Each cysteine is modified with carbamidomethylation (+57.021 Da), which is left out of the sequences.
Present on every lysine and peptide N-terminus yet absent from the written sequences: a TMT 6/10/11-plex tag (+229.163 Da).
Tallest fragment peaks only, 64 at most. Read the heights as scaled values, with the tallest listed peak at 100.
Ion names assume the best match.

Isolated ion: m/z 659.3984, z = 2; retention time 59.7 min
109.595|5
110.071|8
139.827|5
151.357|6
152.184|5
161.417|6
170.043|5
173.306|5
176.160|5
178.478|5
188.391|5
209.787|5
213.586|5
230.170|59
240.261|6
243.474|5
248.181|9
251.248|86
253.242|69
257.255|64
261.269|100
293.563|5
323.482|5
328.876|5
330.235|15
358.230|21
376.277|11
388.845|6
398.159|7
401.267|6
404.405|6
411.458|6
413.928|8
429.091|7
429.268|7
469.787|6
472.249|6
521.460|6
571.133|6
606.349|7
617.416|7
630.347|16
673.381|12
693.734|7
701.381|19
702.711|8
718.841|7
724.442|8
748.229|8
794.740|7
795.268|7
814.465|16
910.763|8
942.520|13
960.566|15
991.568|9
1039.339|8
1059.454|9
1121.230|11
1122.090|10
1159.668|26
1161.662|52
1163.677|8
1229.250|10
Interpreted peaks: 376.28 is y1, 617.42 is y3, 960.57 is y7, 358.23 is b1, 429.27 is b2, 630.35 is b4, 701.38 is b5, 814.47 is b6, 942.52 is b7, 330.24 is a1, 401.27 is a2, 673.38 is a5, 230.17 is intact tag
Suggested sequence: QASNALQK
Estimated confidence: high, 95%
Lower-ranked matches: none
PTMs: only the fixed ones; Elemental formula: C51[13C]8H102N14[15N]2O17; Mass error: +0.3 ppm; Cleavages seen: 6 of 7; Protein match: DRBM domain-containing protein (MGAL_10B036641, A0A8B6D977); Position in protein: 470-477; Organism: Mytilus galloprovincialis; Measured neutral mass: 1316.782 Da; Residues whose order the peaks leave open: S3-N4

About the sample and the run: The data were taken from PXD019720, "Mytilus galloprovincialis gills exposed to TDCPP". The sample originates from Mytilus galloprovincialis. The peptides result from digestion with trypsin. The instrument was LTQ Orbitrap Elite.